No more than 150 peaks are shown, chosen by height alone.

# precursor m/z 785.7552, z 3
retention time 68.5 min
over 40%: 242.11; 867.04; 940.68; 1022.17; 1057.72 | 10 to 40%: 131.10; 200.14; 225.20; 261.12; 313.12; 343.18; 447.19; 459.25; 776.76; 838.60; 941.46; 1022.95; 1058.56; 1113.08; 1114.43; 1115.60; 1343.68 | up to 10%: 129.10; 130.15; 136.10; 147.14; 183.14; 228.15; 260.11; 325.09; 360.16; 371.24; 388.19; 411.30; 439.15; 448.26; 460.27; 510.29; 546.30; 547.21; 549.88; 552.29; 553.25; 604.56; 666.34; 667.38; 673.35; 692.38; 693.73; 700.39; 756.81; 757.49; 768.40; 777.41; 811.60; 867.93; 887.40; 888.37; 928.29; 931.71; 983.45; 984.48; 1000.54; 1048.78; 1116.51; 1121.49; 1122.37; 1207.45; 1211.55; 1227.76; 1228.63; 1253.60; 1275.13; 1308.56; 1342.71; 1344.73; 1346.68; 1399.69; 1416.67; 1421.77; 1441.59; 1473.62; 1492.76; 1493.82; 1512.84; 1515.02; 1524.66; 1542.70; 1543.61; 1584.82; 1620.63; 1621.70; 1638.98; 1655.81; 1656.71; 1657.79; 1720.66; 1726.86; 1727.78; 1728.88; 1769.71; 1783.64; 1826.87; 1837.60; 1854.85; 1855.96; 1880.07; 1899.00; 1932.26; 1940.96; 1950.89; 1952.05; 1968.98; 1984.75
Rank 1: LQAYFGYLNQARQETIAQLK
ID confidence: 99%
Close rivals: nothing close
Chemical formula: C107H167N29O31
Calculated mass: 2354.2383 Da
Precursor mass error: +2.3 ppm
Bond coverage: 14 of 19
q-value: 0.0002
Precursor neutral mass: 2354.244 Da
Ions assigned: 147.14 -> y1+ | 260.11 -> y2+ | 388.19 -> y3+ | 459.25 -> y4+ | 673.35 -> y6+ | 1399.69 -> y12+ | 700.39 -> y12++ | 1512.84 -> y13+ | 756.81 -> y13++ | 838.60 -> y14++ | 867.04 -> y15++ | 940.68 -> y16++ | 1022.17 -> y17++ | 1057.72 -> y18++ | 1121.49 -> y19++ | 242.11 -> b2+ | 313.12 -> b3+ | 777.41 -> b13++ | 129.10 -> y1-H2O+ | 371.24 -> y3-NH3+ | 768.40 -> b13-H2O++ | 136.10 -> immonium Y | 460.27 -> y4+ isotope

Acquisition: The digest was prepared with trypsin. The measurements used Orbitrap Fusion as the mass spectrometer and HCD for fragmentation. Fragment m/z values are accurate only to about 0.5.